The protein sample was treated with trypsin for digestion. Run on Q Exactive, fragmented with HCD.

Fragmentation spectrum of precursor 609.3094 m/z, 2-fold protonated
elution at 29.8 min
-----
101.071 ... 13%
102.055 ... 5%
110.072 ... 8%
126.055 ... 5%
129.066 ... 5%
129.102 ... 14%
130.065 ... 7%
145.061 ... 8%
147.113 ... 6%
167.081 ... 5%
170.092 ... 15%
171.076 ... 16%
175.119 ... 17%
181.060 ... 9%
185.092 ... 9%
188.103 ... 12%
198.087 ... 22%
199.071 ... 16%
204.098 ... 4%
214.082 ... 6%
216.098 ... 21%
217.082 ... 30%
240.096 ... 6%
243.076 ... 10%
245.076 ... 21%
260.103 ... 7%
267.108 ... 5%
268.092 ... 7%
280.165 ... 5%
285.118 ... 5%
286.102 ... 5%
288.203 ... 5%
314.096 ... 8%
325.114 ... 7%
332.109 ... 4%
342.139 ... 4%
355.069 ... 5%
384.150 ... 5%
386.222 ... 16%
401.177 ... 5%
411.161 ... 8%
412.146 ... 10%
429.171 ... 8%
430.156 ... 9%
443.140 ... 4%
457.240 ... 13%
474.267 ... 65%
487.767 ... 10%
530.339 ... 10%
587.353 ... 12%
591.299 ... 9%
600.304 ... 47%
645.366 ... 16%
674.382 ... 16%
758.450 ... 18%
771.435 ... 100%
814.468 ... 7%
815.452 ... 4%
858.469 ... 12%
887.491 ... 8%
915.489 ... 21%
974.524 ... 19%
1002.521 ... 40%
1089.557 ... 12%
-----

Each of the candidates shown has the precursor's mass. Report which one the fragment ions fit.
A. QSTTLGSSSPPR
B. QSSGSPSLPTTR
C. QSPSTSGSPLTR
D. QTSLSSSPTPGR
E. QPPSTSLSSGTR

Answer: B (QSSGSPSLPTTR).

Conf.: high, 99%
Ions assigned:
101.071,a1
145.061,internal SG
167.081,internal SP-H2O
175.119,y1
185.092,internal SP
188.103,a2
198.087,b2-H2O
199.071,b2-NH3
216.098,b2
285.118,b3-H2O
286.102,b3-NH3
342.139,b4-H2O
386.222,y7^2
429.171,b5-H2O
430.156,b5-NH3
457.240,y4-NH3
474.267,y4
587.353,y5
600.304,parent-H2O^2
674.382,y6
771.435,y7
858.469,y8
915.489,y9
1002.521,y10
1089.557,y11